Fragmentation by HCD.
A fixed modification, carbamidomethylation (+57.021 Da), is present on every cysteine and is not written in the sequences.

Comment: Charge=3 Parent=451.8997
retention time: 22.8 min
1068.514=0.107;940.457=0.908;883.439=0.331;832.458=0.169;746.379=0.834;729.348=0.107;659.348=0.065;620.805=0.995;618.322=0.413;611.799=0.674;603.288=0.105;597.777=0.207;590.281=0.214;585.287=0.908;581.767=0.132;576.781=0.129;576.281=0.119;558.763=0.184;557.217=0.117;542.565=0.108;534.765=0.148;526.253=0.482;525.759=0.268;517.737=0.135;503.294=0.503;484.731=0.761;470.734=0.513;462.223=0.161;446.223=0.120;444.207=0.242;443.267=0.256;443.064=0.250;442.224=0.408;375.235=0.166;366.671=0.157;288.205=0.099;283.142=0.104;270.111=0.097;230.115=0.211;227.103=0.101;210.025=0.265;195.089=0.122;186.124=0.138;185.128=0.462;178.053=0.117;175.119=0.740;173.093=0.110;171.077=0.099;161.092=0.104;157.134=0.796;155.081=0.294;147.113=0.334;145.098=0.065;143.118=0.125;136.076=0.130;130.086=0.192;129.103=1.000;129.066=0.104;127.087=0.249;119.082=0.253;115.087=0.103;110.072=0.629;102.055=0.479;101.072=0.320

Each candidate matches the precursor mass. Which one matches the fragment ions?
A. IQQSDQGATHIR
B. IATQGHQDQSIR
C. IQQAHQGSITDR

Answer: B
Matched b and y ions per candidate: 4 for A, 15 for B and 3 for C.

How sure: confident
Matched peaks:
* 101.072 = Q immonium
* 110.072 = H immonium
* 145.098 = int AT-CO
* 155.081 = int AT-H2O
* 157.134 = a2
* 173.093 = int AT
* 175.119 = y1
* 185.128 = b2
* 195.089 = int GH
* 230.115 = int TQ
* 288.205 = y2
* 375.235 = y3
* 442.224 = y7++
* 444.207 = int DQSI
* 446.223 = precursor-NH3+++
* 462.223 = y8-NH3++
* 470.734 = y8++
* 503.294 = y4
* 525.759 = y9-H2O++
* 526.253 = y9-NH3++
* 534.765 = y9++
* 576.281 = y10-H2O++
* 576.781 = y10-H2O++ isotope
* 585.287 = y10++
* 611.799 = y11-H2O++
* 618.322 = y5
* 620.805 = y11++
* 729.348 = y6-NH3
* 746.379 = y6
* 883.439 = y7
* 940.457 = y8
* 1068.514 = y9